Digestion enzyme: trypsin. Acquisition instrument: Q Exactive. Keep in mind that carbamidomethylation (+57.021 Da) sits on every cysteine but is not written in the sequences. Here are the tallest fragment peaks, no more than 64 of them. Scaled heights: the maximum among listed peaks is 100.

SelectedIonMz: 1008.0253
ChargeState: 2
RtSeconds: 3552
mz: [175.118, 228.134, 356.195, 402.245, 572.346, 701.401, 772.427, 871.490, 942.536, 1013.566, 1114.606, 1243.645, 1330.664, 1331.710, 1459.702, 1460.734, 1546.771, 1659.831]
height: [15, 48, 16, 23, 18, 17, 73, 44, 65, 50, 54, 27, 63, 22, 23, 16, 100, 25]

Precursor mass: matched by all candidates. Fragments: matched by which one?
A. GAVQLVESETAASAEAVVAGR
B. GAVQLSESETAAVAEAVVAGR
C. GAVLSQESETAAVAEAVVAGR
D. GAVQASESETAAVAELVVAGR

B
Ion types: b and y; matched: 9 for A, 14 for B, 11 for C and 5 for D.

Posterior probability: 0.99
Peak labels: 175.118 is y1+, 228.134 is b3+, 356.195 is b4+, 402.245 is y4+, 572.346 is y6+, 701.401 is y7+, 772.427 is y8+, 871.490 is y9+, 942.536 is y10+, 1013.566 is y11+, 1114.606 is y12+, 1243.645 is y13+, 1546.771 is y16+, 1659.831 is y17+